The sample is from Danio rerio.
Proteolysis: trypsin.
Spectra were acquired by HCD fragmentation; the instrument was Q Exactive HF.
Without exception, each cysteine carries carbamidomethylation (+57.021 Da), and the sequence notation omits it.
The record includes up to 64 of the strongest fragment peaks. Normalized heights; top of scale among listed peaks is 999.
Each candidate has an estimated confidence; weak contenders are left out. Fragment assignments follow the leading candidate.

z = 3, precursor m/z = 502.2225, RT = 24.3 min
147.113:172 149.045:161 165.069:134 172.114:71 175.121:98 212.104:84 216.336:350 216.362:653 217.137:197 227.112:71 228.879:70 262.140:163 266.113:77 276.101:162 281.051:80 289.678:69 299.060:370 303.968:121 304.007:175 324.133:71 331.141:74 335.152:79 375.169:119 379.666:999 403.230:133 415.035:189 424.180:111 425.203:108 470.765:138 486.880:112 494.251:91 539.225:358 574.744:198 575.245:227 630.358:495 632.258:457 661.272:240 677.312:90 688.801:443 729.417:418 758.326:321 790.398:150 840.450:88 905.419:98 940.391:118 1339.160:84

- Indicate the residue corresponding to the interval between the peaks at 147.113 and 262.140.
  The distance between the peaks is 115.027, which fits the residue mass of aspartate (D), 115.027.

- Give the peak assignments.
  147.113 is y1 | 262.140 is y2 | 425.203 is y3 | 940.391 is y7 | 539.225 is y8²⁺ | 574.744 is y9²⁺ | 632.258 is y10²⁺ | 688.801 is y11²⁺ | 575.245 is y9²⁺ M+1

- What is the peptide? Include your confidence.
  GALDAHEQEEYDK
Confidence: 99%

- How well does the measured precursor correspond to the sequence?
  Calculation gives m/z 502.2232, hence an error of -1.4 ppm.

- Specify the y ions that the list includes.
  y1, y2, y3, y7, y8, y9, y10 and y11.

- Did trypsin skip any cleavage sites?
  The peptide contains none.

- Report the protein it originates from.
  Regulator of G-protein signaling 9a isoform X1 (rgs9a, A0AC58IZN6), residues 137 to 149.